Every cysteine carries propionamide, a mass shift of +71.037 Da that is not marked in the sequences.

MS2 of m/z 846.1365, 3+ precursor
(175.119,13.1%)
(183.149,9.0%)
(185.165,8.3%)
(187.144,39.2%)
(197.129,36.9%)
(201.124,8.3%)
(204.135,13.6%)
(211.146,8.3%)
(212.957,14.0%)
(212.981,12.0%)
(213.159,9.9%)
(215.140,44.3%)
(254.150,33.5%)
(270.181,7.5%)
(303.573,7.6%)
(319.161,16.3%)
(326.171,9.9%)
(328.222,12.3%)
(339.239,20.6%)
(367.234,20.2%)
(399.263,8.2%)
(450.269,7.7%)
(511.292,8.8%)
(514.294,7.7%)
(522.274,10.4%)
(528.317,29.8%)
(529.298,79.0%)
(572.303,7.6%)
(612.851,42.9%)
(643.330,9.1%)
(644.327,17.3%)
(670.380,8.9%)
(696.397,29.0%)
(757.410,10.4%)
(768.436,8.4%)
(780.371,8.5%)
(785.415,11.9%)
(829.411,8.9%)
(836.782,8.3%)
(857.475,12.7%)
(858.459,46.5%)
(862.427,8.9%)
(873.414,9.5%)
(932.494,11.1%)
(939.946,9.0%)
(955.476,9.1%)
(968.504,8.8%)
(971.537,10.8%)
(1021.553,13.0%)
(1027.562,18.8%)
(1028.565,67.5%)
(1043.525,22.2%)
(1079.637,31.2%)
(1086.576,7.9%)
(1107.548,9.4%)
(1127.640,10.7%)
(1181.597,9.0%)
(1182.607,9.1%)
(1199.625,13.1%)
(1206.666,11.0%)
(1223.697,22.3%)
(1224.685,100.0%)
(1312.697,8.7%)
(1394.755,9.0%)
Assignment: TLIANDGTSLGVGLPVGITIDPIN[Deamidated]GK 99%
Molecular formula: C112H190N28O38; Bond coverage: 15 of 25; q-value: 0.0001; Organism: Bos taurus; Residues whose order the peaks leave open: T1-L2, N5-G11, V12-G13, P22-I23, G25-K26
Marked peaks: y12 1224.685; y5 529.298; y10 1028.565; y8 858.459; b2 215.140; y12²⁺ 612.851; a2 187.144; b2-H2O 197.129; internal PVG 254.150; b11 1043.525; internal VGLP 367.234; y6 644.327; y3 319.161; y2 204.135; b13 1199.625; b3 328.222; y12-H2O 1206.666; y9 971.537; y11 1127.640; y7 757.410; internal IDP 326.171; b13-NH3 1182.607; internal LP-CO 183.149; b10-H2O 968.504; b14 1312.697; internal LP 211.146; internal SL 201.124; b4 399.263; internal LGV 270.181

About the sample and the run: Sample organism: Bos taurus. The sample: strain: German Holstein; material: kidney cortex and medulla; medium: total mixed ration, 15% crude protein. Proteins were subjected to digestion with trypsin. Analysis was carried out on Q Exactive HF.